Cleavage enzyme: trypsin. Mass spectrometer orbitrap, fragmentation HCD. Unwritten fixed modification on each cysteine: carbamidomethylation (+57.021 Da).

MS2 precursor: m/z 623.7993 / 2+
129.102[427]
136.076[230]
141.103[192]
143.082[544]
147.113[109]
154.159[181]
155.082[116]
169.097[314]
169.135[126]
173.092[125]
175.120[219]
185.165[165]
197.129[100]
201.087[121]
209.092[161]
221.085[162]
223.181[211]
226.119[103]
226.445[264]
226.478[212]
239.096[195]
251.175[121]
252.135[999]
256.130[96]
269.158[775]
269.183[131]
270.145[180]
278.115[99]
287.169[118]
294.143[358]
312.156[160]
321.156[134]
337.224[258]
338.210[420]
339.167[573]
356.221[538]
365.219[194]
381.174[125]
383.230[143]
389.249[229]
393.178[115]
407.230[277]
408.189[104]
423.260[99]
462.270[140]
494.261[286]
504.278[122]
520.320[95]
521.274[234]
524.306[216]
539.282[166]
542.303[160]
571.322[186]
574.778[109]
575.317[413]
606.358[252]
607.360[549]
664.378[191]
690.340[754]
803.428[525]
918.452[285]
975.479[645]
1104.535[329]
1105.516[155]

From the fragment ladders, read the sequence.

The precursor, m/z 623.7993 with charge state 2+, has neutral mass 1245.584 Da.

The y-ion series, read from the C-terminus, with a start of 19.018 (water plus a proton):
y1 175.120: +156.102 = R
y3 389.249: +214.129 = tentatively L/I + T, order unknown
y4 504.278: +115.029 = D
y5 575.317: +71.039 = A
y6 690.340: +115.023 = D
y7 803.428: +113.088 = L/I
y8 918.452: +115.024 = D
y9 975.479: +57.027 = G
y10 1104.535: +129.056 = E
Gap between the last y ion and the whole peptide (MH+): 142.06 = tentatively A + A

Together the steps give [142.06]EGDLDAD[214.129]R, with each open stretch written as its mass. I and L are not distinguished.

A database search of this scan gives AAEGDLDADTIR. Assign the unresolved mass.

142.06 Da is AA, whose residues add up to 142.074.
214.129 Da is TI, whose residues add up to 214.132.
Its calculated mass is 1245.584 Da, and the precursor gives 1245.584.

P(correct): 99%
Peaks accounted for: 690.34 -> y(6); 975.48 -> y(9); 143.08 -> b(2); 803.43 -> y(7); 575.32 -> y(5); 1104.54 -> y(10); 918.45 -> y(8); 389.25 -> y(3); 175.12 -> y(1); 504.28 -> y(4)